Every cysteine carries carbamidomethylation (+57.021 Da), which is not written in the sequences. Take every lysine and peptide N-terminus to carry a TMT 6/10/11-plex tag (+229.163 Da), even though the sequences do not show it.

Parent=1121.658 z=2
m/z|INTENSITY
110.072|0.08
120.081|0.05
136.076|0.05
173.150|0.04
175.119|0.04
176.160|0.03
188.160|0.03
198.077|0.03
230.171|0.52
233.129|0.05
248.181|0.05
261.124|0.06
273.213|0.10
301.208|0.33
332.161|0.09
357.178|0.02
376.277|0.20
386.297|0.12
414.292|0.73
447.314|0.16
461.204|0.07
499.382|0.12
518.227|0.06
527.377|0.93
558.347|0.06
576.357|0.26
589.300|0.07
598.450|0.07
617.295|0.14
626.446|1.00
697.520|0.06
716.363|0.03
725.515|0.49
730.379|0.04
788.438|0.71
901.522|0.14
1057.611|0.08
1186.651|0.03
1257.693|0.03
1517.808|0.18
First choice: ALIVVPYAEGVIPDEAK (prob. 0.99)
PTMs: only the fixed ones
Chemical formula: C99[13C]8H174N20[15N]2O29
Monoisotopic mass: 2241.3026 Da
Intensity explained: 93%
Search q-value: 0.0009
Neutral mass: 2241.301 Da
Assigned peaks: imm(Y) 136.076, whole tag 230.171, PY-CO internal 233.129, PY internal 261.124, a1 273.213, b1 301.208, PYA internal 332.161, AEGV internal 357.178, y1 376.277, a2 386.297, b2 414.292, y2 447.314, PYAE internal 461.204, a3 499.382, PYAEG internal 518.227, b3 527.377, y3-H2O 558.347, y3 576.357, a4 598.450, PYAEGV internal 617.295, b4 626.446, a5 697.520, b5 725.515, y5 788.438, y6 901.522, y8 1057.611, y9 1186.651, y10 1257.693, y12 1517.808

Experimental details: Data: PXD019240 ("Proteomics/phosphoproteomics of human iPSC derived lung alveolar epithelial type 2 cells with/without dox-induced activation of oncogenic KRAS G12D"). Sampled organism(s): Homo sapiens. Experimental condition: strain: iPSC line with NKX2-1 GFP and SFTPC tdTomato reporters; material: iPSC-derived alveolar epithelial type 2 cells; genotype: doxycycline-inducible KRAS G12D in AAVS1; extract: whole proteome; tmt mix: doxycycline vs vehicle. The peptides result from digestion with trypsin. Mass spectrometer: Q Exactive HF-X. Peaks come from MaxQuant's processed lists, in which most multiply charged fragments are given as 1+.